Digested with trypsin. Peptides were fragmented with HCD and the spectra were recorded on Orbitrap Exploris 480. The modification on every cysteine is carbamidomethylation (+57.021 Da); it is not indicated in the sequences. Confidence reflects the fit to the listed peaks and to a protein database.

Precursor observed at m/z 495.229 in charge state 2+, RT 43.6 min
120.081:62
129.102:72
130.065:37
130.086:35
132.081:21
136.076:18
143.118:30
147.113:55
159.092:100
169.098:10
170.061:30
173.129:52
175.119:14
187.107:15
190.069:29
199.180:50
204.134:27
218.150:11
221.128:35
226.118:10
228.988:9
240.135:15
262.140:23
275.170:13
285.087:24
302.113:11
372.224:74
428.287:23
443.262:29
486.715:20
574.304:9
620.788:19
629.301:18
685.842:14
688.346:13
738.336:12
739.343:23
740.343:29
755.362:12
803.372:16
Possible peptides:
1) WDNMAPAGK, probability 99%
Modified residues: none | Matched intensity: 46% | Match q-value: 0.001 | Order taken from the database: none
Assigned peaks:
y1 147.113
y2 204.134
y3 275.170
y4 372.224
y5 443.262
y6 574.304
y7 688.346
y8 803.372
b2 302.113
y1-H2O 129.102
y1-NH3 130.086
y2-NH3 187.107
parent-NH3++ 486.715
internal PAG 226.118
internal APA 240.135
imm(W) 159.092